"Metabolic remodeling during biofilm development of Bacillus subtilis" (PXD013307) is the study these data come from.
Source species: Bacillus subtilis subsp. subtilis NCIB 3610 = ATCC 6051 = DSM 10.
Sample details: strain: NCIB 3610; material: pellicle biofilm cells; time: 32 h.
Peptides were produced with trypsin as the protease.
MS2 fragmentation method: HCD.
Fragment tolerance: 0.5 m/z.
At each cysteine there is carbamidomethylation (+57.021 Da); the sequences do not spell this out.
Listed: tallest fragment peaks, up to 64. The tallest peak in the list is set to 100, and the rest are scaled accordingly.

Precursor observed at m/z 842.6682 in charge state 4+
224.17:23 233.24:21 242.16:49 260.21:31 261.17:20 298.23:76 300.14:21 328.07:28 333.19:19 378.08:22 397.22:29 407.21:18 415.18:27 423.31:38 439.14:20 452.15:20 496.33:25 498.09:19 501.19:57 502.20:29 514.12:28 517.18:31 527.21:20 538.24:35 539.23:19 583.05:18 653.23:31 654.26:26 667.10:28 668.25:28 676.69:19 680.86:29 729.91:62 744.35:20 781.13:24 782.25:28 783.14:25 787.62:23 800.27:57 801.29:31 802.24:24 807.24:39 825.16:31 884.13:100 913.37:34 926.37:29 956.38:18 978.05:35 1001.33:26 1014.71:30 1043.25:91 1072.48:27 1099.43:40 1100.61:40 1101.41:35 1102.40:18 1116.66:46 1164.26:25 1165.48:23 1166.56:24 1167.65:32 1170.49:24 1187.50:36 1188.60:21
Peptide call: KLPVMSVQFHPEAHPGPAESEWIFDDYLK (confidence 90%)
Precursor error: +1.6 ppm
Matched intensity: 26%
Cleavages seen: 10 of 28
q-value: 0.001
From protein: Carbamoyl phosphate synthase arginine-specific small chain (carA, P36838)
Position in protein: 313-341
Protein's organism: Bacillus subtilis
Order taken from the database: K1-L2, P3-H10, P11-H14, P15-E21, L28-K29
Peak identities:
- b2-H2O, 224.17
- b2, 242.16
- y2, 260.21
- y3, 423.31
- y4, 538.24
- y5, 653.23
- y6-H2O, 782.25
- y6, 800.27
- y6+i, 801.29
- y15(2+), 884.13
- y7, 913.37
- y8, 1099.43
- b10, 1167.65